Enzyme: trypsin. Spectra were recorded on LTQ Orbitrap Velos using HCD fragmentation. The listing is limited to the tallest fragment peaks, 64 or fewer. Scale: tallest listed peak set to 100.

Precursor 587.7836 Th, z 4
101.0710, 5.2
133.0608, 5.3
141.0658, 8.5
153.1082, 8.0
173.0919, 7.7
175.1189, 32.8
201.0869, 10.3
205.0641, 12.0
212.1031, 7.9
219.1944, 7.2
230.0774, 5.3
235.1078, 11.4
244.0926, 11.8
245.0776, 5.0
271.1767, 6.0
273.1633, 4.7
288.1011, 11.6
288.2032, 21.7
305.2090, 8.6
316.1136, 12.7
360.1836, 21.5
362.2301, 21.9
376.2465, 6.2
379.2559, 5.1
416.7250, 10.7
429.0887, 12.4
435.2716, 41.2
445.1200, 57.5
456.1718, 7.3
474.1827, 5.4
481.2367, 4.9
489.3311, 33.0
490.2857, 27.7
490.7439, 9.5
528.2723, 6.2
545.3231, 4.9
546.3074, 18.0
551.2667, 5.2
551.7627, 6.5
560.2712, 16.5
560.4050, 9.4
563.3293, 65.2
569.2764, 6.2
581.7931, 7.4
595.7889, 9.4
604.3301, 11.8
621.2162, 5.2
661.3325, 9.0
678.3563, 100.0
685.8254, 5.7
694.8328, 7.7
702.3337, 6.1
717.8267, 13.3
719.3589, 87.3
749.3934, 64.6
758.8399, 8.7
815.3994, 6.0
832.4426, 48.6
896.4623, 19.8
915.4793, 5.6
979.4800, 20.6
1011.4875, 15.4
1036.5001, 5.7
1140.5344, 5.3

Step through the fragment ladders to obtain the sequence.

With m/z 587.7836 and charge 4+, the precursor has a neutral mass of 2347.105 Da.

We read the y series from the C-terminus, starting from water plus a proton (19.018):
y1 175.1189: +156.1011 = R
y2 288.2032: +113.0843 = L/I
y3 435.2716: +147.0684 = F
y4 563.3293: +128.0577 = Q
y5 678.3563: +115.0270 = D
y6 749.3934: +71.0371 = A
y7 896.4623: +147.0689 = F
y8 1011.4875: +115.0252 = D
y9 1140.5344: +129.0469 = E
From the last y ion to the whole peptide (MH+): 1207.58 = an unread stretch

From a start of one proton (1.007), the b ions read from the N-terminal end:
b1 362.2301: +361.2228 = G with the terminal +304.21
b3 604.3301: +242.1000 = possibly N + Q
b4 719.3589: +115.0288 = D
b5 832.4426: +113.0837 = L/I
b6 979.4800: +147.0374 = M(+15.99)
b7 1036.5001: +57.0201 = G

Between the cleavages of b 1036.5001 and y 1140.5344, by the precursor mass: 172.09 = possibly A + T

From these steps alone: (itraq8)-G<gap 242.1000>DLM(ox)G<gap 172.09>EDFADQFLR. L stands for leucine or isoleucine, which have the same mass.

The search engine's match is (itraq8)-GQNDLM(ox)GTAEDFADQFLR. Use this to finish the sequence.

QN weighs 242.102, for the gap of 242.1000.
TA weighs 172.085, for the gap of 172.09.
Total: 2347.106 Da calculated, 2347.105 Da from the precursor.

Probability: 99%
Interpreted peaks:
y5 678.36
b4 719.36
y4 563.33
y6 749.39
b5 832.44
y3 435.27
y1 175.12
b1 362.23
y2 288.20
b6 979.48
y7 896.46
y4-17 546.31
y8 1011.49
int AED 316.11
int M(ox)G 205.06
b3 604.33
int DQ 244.09
int AE 201.09
y5-17 661.33
y13^2 758.84
cleaved tag 305.21
int TA 173.09
b4-17 702.33
y2-17 271.18
b7 1036.50
b6-64 915.48
int ND 230.08
y9 1140.53
Q immonium 101.07
int ED 245.08
y4-18 545.32